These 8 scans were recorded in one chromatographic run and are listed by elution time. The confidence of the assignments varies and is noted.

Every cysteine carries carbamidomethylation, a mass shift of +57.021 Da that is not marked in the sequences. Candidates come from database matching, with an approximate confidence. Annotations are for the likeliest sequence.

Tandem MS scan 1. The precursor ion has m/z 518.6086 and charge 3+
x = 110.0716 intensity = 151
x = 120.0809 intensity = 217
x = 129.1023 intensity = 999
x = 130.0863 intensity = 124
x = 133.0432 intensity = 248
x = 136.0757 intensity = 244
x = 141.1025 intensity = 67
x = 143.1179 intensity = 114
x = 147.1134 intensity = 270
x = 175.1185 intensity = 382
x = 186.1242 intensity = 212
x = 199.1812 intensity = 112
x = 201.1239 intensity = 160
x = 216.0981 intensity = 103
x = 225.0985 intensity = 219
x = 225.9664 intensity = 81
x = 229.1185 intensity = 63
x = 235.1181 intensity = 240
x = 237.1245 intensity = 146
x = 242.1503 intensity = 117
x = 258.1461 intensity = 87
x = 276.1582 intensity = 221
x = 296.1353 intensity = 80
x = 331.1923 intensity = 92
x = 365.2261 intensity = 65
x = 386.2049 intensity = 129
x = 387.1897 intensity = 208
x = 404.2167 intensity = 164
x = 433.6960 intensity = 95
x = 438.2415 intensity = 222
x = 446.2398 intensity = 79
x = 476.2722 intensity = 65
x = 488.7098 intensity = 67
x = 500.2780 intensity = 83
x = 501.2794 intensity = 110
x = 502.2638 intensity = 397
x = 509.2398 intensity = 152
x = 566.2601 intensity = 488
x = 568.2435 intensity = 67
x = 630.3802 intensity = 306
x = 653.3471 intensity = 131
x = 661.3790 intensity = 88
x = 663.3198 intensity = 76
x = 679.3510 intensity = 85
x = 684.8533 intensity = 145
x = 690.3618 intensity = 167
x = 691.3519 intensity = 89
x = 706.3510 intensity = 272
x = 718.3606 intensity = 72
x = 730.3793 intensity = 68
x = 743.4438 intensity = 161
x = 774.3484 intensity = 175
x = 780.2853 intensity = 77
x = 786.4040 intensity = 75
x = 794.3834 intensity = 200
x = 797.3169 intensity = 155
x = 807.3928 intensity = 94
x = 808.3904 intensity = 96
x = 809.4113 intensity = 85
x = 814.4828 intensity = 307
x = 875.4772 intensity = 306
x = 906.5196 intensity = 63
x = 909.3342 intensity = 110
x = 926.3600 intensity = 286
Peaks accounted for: 129.1023 = y1-18; 566.2601 = y6; 502.2638 = y6-64; 875.4772 = b8; 147.1134 = y1; 438.2415 = b8^2; 186.1242 = b2; 690.3618 = internal-PHIQVD; 509.2398 = y5; 110.0716 = imm H; 684.8533 = y13^2; 130.0863 = y1-17; 216.0981 = internal-GGT; 331.1923 = b6^2; 661.3790 = b6; 679.3510 = y7; 730.3793 = y8-64
What it could be:
1. GKPHIQVDIGGGTM(ox)K, probability 99%

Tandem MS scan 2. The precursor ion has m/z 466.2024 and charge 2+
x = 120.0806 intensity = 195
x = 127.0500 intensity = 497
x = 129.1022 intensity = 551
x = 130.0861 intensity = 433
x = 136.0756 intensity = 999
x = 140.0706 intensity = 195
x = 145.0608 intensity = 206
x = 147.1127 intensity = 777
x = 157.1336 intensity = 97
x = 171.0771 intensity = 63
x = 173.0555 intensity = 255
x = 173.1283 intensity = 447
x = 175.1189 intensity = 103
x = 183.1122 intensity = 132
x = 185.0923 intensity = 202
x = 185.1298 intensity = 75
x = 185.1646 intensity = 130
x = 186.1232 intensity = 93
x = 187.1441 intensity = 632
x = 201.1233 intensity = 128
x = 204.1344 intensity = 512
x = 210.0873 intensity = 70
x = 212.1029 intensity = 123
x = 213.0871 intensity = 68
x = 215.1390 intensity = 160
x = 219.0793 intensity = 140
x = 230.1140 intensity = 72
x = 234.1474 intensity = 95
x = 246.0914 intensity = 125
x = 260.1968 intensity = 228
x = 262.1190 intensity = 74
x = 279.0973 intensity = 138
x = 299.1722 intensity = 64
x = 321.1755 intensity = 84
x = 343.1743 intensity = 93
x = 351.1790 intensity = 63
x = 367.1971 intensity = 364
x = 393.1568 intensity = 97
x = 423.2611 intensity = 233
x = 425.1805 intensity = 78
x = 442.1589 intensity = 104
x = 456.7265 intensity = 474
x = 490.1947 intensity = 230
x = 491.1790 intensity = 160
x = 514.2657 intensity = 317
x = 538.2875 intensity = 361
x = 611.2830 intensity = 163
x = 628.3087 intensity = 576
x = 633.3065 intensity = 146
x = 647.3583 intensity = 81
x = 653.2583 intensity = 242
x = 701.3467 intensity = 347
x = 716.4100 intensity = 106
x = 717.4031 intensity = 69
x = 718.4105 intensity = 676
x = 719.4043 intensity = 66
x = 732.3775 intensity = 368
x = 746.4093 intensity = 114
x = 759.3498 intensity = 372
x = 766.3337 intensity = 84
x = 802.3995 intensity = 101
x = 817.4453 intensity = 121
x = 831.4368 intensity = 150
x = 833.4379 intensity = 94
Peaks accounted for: 136.0756 = imm Y; 147.1127 = y1; 628.3087 = y5; 129.1022 = y1-18; 204.1344 = y2; 130.0861 = y1-17; 759.3498 = y6; 367.1971 = y3; 514.2657 = y4; 173.0555 = b2; 145.0608 = a2; 120.0806 = imm F; 611.2830 = y5-17; 393.1568 = internal-MNF; 186.1232 = y2-18; 425.1805 = internal-NFY
What it could be:
1. GDMNFYGK, probability 99%
Further peaks fit a co-eluting peptide: QTYDYLK, 2+, precursor 465.73. Ions: 230.1140 = b2; 260.1968 = y2; 423.2611 = y3; 538.2875 = y4; 701.3467 = y5; 802.3995 = y6

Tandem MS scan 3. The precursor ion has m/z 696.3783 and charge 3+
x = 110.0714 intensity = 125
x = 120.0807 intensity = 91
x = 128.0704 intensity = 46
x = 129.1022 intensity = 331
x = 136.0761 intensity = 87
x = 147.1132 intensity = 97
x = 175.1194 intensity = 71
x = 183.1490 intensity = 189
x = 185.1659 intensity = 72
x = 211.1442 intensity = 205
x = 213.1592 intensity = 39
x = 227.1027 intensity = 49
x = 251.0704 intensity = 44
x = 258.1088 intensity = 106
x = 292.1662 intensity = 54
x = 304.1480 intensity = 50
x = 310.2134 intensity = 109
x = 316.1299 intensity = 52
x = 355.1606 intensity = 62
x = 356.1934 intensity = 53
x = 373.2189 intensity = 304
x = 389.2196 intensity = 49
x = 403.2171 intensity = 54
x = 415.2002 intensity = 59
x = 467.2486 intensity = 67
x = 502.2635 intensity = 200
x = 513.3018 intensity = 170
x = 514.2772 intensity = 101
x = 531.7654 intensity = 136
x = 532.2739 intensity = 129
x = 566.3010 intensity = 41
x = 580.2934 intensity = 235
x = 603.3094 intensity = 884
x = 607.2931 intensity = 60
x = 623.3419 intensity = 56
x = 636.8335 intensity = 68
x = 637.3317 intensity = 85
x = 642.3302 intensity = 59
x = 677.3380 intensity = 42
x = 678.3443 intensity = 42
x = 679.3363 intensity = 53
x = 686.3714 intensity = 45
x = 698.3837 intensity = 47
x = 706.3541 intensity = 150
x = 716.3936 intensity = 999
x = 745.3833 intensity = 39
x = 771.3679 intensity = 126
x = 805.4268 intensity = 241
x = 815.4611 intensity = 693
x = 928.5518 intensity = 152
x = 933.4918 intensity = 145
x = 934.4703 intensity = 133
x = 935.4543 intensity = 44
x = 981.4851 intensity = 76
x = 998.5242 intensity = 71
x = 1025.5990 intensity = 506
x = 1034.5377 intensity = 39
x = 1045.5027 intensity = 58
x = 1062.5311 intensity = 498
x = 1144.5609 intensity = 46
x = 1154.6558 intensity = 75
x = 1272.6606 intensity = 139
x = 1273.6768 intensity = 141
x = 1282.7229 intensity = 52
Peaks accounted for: 716.3936 = y6; 603.3094 = y5; 815.4611 = y7; 1025.5990 = y9; 1062.5311 = b9; 373.2189 = y3; 805.4268 = b7; 580.2934 = b10^2; 211.1442 = internal-PL; 502.2635 = y4; 183.1490 = internal-PL-28; 513.3018 = y9^2; 928.5518 = y8; 706.3541 = b6; 933.4918 = b8; 1272.6606 = b11; 531.7654 = b9^2; 310.2134 = internal-PLV; 258.1088 = internal-QE; 136.0761 = imm Y; 637.3317 = b11^2+i; 1154.6558 = y10; 185.1659 = internal-LV-28; 175.1194 = y1; 998.5242 = b9-64; 636.8335 = b11^2; 467.2486 = b8^2; 355.1606 = internal-QEP; 607.2931 = b5; 642.3302 = internal-PAM(ox)VVQ; 415.2002 = internal-PAM(ox)V; 1045.5027 = b9-17; 403.2171 = b7^2; 292.1662 = b2; 356.1934 = y3-17; 1282.7229 = y11; 316.1299 = internal-PAM(ox); 304.1480 = b5^2; 389.2196 = b3; 227.1027 = internal-EP; 698.3837 = y6-18; 686.3714 = b12^2; 213.1592 = internal-LV; 1034.5377 = a9
What it could be:
1. KYPAM(ox)VVQEPLVLTEPTR, probability 99%
Taxon: Scophthalmus maximus

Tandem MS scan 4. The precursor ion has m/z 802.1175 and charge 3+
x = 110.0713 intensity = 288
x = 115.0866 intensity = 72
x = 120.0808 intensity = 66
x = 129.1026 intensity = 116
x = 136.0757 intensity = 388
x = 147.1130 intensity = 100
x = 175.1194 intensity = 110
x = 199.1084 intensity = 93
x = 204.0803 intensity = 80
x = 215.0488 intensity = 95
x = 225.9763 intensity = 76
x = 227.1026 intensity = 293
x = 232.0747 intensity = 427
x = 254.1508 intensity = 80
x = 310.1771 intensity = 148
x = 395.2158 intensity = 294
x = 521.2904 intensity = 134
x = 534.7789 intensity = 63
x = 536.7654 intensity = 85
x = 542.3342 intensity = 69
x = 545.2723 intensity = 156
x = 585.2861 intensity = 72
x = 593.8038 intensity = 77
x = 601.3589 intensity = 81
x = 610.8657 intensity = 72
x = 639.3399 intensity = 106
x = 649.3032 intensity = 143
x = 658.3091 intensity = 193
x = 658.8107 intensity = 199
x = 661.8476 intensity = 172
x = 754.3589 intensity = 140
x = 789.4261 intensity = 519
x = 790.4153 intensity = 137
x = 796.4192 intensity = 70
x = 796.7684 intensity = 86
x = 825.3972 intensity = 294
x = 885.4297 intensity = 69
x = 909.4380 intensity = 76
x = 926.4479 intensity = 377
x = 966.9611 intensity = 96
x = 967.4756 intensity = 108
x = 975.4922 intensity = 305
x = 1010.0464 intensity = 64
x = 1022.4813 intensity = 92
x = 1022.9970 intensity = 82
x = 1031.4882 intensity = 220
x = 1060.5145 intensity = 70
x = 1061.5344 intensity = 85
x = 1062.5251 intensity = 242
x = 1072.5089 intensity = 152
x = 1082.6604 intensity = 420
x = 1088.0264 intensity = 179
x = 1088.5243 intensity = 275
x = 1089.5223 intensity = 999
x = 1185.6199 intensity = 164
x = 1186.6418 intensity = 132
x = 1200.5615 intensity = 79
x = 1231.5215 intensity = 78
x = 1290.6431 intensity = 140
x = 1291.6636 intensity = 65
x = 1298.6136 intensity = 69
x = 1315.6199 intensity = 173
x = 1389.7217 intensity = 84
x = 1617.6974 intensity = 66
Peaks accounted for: 1082.6604 = y10; 110.0713 = imm H; 661.8476 = b13^2; 1185.6199 = b12; 175.1194 = y1; 601.3589 = y11-18^2; 796.4192 = b8-18; 534.7789 = b11-18^2
What it could be:
1. RLEGTGVTANSVHPGIVLTDVIR, probability 60%

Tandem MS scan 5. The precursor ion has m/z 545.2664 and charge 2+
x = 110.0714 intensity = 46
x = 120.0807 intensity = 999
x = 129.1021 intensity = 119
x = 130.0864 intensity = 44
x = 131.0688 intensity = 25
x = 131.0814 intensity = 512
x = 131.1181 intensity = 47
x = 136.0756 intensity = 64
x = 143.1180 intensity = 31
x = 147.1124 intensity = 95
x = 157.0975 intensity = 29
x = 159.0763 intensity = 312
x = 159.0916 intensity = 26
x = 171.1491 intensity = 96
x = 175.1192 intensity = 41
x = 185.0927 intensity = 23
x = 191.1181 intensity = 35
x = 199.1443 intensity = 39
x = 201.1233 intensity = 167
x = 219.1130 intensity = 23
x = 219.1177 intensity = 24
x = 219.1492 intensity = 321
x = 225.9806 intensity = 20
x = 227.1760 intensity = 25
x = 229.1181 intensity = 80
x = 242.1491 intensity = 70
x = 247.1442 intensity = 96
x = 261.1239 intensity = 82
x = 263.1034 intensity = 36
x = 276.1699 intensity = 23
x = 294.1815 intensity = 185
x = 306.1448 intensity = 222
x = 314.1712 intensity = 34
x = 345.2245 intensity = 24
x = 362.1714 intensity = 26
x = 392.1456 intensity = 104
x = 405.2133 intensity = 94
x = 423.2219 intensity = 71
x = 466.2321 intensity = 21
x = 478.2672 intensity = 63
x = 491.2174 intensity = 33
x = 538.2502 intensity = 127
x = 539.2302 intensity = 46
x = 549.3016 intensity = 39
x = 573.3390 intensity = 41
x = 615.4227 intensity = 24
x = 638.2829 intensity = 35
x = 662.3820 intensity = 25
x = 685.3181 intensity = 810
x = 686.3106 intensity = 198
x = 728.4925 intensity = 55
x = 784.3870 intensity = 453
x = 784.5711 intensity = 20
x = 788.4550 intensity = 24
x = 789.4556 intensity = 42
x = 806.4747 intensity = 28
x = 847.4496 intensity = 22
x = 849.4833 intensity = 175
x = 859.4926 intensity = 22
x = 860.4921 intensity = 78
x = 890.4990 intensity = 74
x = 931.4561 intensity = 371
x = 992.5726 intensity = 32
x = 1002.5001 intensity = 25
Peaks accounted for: 120.0807 = imm F; 685.3181 = y5; 131.0814 = a2; 784.3870 = y6; 931.4561 = y7; 219.1492 = internal-FV-28; 159.0763 = b2; 306.1448 = b3; 294.1815 = y2; 538.2502 = y4; 129.1021 = y1-18; 392.1456 = internal-FDE; 247.1442 = internal-FV; 147.1124 = y1; 405.2133 = b4; 423.2219 = y3; 130.0864 = y1-17; 263.1034 = internal-FD; 191.1181 = internal-AF-28; 362.1714 = internal-VFD; 1002.5001 = y8; 276.1699 = y2-18; 219.1130 = internal-AF; 466.2321 = y7^2
What it could be:
1. SAFVFDEFK, probability 99%

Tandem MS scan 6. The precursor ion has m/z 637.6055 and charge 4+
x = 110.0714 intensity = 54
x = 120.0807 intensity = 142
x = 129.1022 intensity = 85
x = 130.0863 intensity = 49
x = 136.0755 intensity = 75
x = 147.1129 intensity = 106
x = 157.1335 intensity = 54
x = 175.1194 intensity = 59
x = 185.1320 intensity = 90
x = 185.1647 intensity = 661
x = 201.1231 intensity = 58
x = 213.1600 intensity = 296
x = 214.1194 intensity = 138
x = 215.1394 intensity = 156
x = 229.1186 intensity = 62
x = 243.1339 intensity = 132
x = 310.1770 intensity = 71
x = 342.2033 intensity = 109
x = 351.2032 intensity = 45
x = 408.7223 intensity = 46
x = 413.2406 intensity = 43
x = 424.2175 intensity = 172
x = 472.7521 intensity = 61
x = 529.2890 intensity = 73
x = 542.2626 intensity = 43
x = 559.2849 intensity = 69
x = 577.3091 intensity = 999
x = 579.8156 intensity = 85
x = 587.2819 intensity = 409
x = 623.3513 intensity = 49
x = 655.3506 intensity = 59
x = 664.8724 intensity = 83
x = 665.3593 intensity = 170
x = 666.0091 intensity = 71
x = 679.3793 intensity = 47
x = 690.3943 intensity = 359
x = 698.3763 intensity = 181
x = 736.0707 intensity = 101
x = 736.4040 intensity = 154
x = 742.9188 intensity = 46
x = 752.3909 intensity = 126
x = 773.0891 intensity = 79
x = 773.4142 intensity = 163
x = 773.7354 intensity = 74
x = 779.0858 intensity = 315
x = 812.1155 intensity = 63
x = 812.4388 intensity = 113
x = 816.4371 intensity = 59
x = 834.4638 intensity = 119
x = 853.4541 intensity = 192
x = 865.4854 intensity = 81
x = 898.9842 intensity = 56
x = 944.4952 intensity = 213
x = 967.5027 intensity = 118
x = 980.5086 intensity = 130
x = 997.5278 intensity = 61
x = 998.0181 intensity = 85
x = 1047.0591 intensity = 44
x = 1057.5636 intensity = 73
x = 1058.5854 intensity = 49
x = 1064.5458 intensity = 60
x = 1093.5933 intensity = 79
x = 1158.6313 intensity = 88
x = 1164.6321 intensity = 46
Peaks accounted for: 185.1647 = a2; 779.0858 = y23^3; 213.1600 = b2; 944.4952 = y9; 698.3763 = y21^3; 665.3593 = y20^3; 736.4040 = y22^3+i; 120.0807 = imm F; 214.1194 = internal-GVG; 342.2033 = b3; 147.1129 = y1; 736.0707 = y22^3; 1158.6313 = y11; 129.1022 = y1-18; 579.8156 = y11^2; 664.8724 = y13^2; 529.2890 = y10^2; 812.1155 = y24^3; 997.5278 = y20^2; 472.7521 = y9^2; 816.4371 = y7; 110.0714 = imm H; 130.0863 = y1-17; 679.3793 = y6; 742.9188 = y15^2; 408.7223 = y7^2; 351.2032 = y3; 1047.0591 = y21^2
What it could be:
1. LVEIVGSHDLGVGITLGAHQSIGFK, probability 99%

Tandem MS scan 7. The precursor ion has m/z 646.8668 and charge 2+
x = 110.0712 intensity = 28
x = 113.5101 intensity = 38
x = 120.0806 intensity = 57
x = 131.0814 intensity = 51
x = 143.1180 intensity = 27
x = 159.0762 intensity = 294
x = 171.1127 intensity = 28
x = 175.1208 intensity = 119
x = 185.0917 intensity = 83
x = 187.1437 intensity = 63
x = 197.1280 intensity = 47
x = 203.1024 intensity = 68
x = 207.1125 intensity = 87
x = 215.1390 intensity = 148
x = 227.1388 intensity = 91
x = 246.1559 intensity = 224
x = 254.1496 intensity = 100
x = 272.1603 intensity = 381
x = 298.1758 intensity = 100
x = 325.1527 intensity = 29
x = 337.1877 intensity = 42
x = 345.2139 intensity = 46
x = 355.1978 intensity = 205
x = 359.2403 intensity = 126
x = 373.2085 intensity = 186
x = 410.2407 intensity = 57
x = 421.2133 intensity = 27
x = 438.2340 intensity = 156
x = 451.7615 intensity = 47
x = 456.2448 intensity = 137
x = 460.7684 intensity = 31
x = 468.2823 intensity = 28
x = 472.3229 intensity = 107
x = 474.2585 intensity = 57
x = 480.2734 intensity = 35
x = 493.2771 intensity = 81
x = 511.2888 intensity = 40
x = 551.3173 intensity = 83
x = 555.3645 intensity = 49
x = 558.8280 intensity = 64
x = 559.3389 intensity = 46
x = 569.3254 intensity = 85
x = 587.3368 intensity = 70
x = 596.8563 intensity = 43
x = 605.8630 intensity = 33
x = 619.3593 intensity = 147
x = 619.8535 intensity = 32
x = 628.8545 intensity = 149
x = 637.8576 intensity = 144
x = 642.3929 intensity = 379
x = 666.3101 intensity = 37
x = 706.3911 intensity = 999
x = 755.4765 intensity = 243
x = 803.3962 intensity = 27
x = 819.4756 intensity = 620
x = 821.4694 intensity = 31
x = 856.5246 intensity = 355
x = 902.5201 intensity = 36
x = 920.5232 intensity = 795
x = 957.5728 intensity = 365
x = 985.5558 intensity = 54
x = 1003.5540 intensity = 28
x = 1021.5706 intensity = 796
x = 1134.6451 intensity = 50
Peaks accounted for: 706.3911 = y6; 1021.5706 = y9; 920.5232 = y8; 819.4756 = y7; 272.1603 = b3; 642.3929 = y6-64; 957.5728 = y9-64; 856.5246 = y8-64; 159.0762 = b2; 755.4765 = y7-64; 246.1559 = y2; 355.1978 = b4-18; 373.2085 = b4; 215.1390 = internal-LT; 619.3593 = y5; 637.8576 = p-18^2; 456.2448 = b5-18; 359.2403 = y3; 175.1208 = y1; 472.3229 = y4; 254.1496 = b3-18; 569.3254 = b6-18; 185.0917 = internal-TT-18; 587.3368 = b6; 203.1024 = internal-TT; 558.8280 = y10-18^2; 187.1437 = internal-LT-28; 410.2407 = y7^2; 474.2585 = b5; 131.0814 = a2; 1134.6451 = y10; 555.3645 = y5-64; 451.7615 = y8-18^2; 197.1280 = internal-LT-18; 345.2139 = a4; 511.2888 = y9^2; 902.5201 = y8-18; 460.7684 = y8^2; 171.1127 = internal-GL; 1003.5540 = y9-18; 143.1180 = internal-GL-28; 803.3962 = b8-18
What it could be:
1. TGLTTLSM(ox)ILAR, probability 99%

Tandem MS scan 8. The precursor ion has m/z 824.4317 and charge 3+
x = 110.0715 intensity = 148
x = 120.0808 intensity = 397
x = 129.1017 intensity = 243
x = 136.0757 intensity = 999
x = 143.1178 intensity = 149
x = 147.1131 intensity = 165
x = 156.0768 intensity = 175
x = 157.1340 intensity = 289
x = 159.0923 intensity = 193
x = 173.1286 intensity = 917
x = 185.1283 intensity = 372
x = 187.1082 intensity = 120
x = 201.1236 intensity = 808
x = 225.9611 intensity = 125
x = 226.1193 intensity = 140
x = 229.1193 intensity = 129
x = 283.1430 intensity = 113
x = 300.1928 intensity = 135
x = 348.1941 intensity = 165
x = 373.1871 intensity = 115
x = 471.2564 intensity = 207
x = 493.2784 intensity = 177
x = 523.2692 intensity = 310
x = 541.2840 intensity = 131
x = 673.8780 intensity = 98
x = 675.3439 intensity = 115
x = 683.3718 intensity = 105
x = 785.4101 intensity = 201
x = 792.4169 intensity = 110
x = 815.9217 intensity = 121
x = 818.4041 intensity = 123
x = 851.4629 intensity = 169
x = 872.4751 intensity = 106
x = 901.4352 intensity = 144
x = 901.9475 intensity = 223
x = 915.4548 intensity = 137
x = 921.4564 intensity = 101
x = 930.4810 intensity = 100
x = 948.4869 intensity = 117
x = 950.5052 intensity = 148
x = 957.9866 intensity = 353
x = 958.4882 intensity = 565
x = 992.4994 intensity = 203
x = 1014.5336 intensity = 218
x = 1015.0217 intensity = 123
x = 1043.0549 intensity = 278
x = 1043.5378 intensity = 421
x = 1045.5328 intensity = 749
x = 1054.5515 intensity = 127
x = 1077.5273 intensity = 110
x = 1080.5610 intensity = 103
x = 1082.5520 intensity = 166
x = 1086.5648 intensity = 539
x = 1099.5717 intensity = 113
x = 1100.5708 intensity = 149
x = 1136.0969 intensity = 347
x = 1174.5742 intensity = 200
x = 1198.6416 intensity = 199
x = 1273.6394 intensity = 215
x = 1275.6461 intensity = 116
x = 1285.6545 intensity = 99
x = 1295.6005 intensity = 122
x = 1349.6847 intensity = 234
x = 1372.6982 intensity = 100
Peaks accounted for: 136.0757 = imm Y; 173.1286 = a2; 201.1236 = b2; 958.4882 = y17^2+i; 1086.5648 = y20^2; 957.9866 = y17^2; 1136.0969 = y21^2; 1043.0549 = y19^2; 129.1017 = y1-18; 1349.6847 = y12; 1014.5336 = y18^2; 992.4994 = y9; 147.1131 = y1; 348.1941 = y6^2; 110.0715 = imm H; 901.4352 = y16^2; 300.1928 = b3; 229.1193 = internal-LD; 1054.5515 = y20-64^2; 187.1082 = internal-VS; 675.3439 = y12^2
What it could be:
1. SIVSGILDLSHPM(ox)IPEAVQGTYK, probability 90%

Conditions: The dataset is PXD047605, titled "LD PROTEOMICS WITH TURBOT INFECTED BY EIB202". The material is from Scophthalmus maximus. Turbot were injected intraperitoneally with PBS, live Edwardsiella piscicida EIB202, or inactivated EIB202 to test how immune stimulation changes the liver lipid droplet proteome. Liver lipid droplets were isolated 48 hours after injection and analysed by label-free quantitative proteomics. Liver homogenised in sucrose buffer, lipid droplets purified by ultracentrifugation and washing, proteins extracted; 4D label-free LC-MS/MS on Q Exactive HF. Sample conditions: material: liver lipid droplets; time: 48 hours post-injection; treatment: PBS injection (control). Enzymatic digestion was performed using trypsin. Measured on Q Exactive HF (HCD).